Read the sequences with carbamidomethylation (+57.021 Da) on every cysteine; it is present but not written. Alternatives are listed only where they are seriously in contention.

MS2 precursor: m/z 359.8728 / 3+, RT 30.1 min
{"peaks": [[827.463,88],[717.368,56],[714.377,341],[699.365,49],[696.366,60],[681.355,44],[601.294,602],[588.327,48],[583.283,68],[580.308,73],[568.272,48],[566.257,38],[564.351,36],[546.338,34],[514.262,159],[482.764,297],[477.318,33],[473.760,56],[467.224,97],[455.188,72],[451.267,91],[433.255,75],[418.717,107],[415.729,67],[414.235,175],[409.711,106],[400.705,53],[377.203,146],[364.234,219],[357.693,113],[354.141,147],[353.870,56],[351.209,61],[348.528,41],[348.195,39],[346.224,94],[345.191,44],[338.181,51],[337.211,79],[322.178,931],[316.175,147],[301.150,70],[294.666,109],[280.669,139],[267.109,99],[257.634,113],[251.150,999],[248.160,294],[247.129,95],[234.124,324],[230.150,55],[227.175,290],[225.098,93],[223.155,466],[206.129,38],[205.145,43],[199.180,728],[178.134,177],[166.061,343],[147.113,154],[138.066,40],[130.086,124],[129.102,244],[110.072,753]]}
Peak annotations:
251.150: b2
322.178: y8(3+)
110.072: imm H
199.180: int(LL-CO)
601.294: y5
223.155: a2
714.377: y6
482.764: y8(2+)
248.160: y2
227.175: int(LL)
129.102: y1-H2O
364.234: b3
414.235: y7(2+)
514.262: y4
147.113: y1
354.141: int(SHE)
377.203: y3
130.086: y1-NH3
257.634: y4(2+)
357.693: y6(2+)
267.109: int(HE)
467.224: int(LSHE)
346.224: b3-H2O
225.098: int(SH)
451.267: int(HLLS)
827.463: y7
455.188: int(SHET)
301.150: y5(2+)
583.283: y5-H2O
415.729: b7(2+)
351.209: b6(2+)
696.366: y6-H2O
473.760: y8-H2O(2+)
353.870: prec-H2O(3+)
230.150: y2-H2O
338.181: int(LSH)
564.351: b5
546.338: b5-H2O
477.318: b4
Putative peptide: LHLLSHETK
P(correct): 0.99
Molecular formula: C48H80N14O14 | Calculated monoisotopic mass: 1076.5978 Da | Protein: Centrosomal protein 43 (CEP43, O95684) | Measured neutral mass: 1076.597 Da | Order not shown by the fragments: none

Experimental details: Material from Homo sapiens was analysed. Fragmentation | HCD.